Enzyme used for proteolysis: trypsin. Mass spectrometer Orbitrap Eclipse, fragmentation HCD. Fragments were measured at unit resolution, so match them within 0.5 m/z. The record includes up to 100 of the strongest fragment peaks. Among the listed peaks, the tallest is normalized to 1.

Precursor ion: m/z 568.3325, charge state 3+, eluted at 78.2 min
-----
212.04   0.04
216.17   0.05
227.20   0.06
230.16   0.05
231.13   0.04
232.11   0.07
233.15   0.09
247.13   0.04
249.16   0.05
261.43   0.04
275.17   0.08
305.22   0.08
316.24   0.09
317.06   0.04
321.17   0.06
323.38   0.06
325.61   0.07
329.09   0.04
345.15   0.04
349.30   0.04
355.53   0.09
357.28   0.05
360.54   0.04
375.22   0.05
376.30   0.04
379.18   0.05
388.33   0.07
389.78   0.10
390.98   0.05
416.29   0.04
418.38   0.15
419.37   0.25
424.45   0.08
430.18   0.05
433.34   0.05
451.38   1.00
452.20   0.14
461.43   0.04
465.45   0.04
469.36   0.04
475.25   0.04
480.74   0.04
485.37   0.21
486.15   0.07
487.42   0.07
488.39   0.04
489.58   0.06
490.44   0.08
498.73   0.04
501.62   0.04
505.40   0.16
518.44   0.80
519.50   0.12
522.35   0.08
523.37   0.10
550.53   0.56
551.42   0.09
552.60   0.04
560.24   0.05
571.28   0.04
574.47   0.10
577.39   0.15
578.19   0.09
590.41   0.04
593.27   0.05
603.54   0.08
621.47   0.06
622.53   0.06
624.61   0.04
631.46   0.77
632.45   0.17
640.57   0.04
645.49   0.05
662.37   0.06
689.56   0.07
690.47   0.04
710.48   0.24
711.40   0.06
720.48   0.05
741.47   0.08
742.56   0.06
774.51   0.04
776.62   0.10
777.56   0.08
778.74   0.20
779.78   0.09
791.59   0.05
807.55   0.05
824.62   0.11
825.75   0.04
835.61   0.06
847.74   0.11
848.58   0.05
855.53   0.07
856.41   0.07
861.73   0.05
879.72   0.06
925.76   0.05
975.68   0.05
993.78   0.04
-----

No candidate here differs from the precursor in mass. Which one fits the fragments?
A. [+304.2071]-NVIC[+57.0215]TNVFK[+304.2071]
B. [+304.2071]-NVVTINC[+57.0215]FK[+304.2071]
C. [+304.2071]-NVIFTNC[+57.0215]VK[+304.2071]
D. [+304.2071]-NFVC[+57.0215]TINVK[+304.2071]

(C)
Matching the b and y ions to the spectrum gives 7 for A, 4 for B, 13 for C and 6 for D.

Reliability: firm
Fragment ions: {"b4²⁺": 389.78, "b1": 419.37, "y1": 451.38, "y1+i": 452.20, "a2": 490.44, "b2": 518.44, "b2+i": 519.50, "y2": 550.53, "y2+i": 551.42, "b7²⁺": 577.39, "a3": 603.54, "b3": 631.46, "b3+i": 632.45, "y3": 710.48, "y3+i": 711.40, "y4": 824.62, "y4+i": 825.75, "b5": 879.72}